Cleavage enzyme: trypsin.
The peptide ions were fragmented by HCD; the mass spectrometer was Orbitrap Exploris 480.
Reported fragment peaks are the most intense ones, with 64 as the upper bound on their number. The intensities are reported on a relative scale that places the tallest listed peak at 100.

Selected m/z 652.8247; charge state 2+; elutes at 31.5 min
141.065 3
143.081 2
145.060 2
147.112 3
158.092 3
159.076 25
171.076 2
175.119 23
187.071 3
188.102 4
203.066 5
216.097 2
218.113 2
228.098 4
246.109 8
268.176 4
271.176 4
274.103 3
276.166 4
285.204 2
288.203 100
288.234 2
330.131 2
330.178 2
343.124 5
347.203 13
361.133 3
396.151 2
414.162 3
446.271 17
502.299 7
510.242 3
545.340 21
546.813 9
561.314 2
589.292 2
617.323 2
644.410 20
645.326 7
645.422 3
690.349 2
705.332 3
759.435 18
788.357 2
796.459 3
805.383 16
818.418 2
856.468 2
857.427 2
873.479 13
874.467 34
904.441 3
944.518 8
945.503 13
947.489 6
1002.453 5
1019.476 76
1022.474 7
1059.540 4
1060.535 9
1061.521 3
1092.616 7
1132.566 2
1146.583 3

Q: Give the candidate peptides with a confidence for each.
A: TGSN(deam)ANDVVVATR
Certainty: fairly confident
Runners-up: TGSNAN(deam)DVVVATR, doubtful
Same sequence; the site is what is uncertain.

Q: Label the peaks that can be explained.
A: 141.065 is b2-H2O, 158.092 is y1-NH3, 159.076 is b2, 175.119 is y1, 218.113 is a3, 228.098 is b3-H2O, 246.109 is b3, 274.103 is internal-SN(deam)A, 276.166 is y2, 330.178 is y3-NH3, 343.124 is b4-H2O, 347.203 is y3, 361.133 is b4, 414.162 is b5-H2O, 446.271 is y4, 545.340 is y5, 644.410 is y6, 759.435 is y7, 873.479 is y8, 944.518 is y9, 1059.540 is y10, 1146.583 is y11

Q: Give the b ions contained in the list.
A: b2, b3 and b4.

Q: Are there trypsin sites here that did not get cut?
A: No, none.

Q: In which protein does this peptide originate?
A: Toluene tolerance family protein (ttg2, Q1LFP2), residues 133 to 145.